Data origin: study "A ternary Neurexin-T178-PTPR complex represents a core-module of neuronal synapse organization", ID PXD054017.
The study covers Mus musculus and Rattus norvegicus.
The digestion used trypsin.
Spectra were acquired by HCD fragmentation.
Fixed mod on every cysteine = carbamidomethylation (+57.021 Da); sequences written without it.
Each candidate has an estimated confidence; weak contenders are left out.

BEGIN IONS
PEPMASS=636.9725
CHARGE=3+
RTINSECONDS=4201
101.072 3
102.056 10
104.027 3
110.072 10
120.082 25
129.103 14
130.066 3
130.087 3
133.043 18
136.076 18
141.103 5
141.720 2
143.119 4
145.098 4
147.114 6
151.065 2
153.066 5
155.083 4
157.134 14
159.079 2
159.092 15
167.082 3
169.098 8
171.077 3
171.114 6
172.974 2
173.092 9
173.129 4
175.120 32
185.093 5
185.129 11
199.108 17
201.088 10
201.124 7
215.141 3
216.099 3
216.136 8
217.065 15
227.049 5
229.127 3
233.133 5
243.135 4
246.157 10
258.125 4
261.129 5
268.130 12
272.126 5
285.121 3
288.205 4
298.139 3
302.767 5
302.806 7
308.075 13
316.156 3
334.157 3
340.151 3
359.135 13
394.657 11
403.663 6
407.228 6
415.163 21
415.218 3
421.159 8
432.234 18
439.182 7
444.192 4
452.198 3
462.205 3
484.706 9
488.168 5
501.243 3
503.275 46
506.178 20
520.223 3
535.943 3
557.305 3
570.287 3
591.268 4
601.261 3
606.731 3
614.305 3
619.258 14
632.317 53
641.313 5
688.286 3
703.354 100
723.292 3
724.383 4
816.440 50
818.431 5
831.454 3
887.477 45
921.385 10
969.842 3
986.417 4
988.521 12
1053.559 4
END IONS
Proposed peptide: (+27.99)-AVCM(+15.99)LSNTTAIAEAWAR
Confidence in the match: high
PTMs: formylation on the N-terminus and oxidation on M4
Elemental formula: C80H129N23O27S2
Mass error: +4.6 ppm
Intensity explained: 64%
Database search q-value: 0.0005
Observed mass: 1907.896 Da
Labelled peaks: 102.056 is imm(E); 133.043 is imm(C(cam)); 145.098 is internal-TA-CO; 155.083 is internal-TA-H2O; 157.134 is internal-AI-CO; 159.092 is imm(W); 171.114 is a2; 173.092 is internal-TA; 173.129 is internal-LS-CO; 175.120 is y1; 185.129 is internal-AI; 199.108 is b2; 201.088 is internal-AE; 201.124 is internal-LS; 216.099 is internal-NT; 229.127 is y2-NH3; 233.133 is internal-M(+15.99)L-CO; 246.157 is y2; 258.125 is internal-AW; 261.129 is internal-M(+15.99)L; 272.126 is internal-AEA; 308.075 is internal-CM(+15.99); 421.159 is internal-CM(+15.99)L; 432.234 is y3; 462.205 is internal-M(+15.99)LSN; 488.168 is b4-H2O; 503.275 is y4; 506.178 is b4; 520.223 is internal-VCM(+15.99)L; 591.268 is a5; 614.305 is y5-H2O; 619.258 is b5; 632.317 is y5; 688.286 is b6-H2O; 703.354 is y6; 816.440 is y7; 887.477 is y8; 921.385 is b8; 988.521 is y9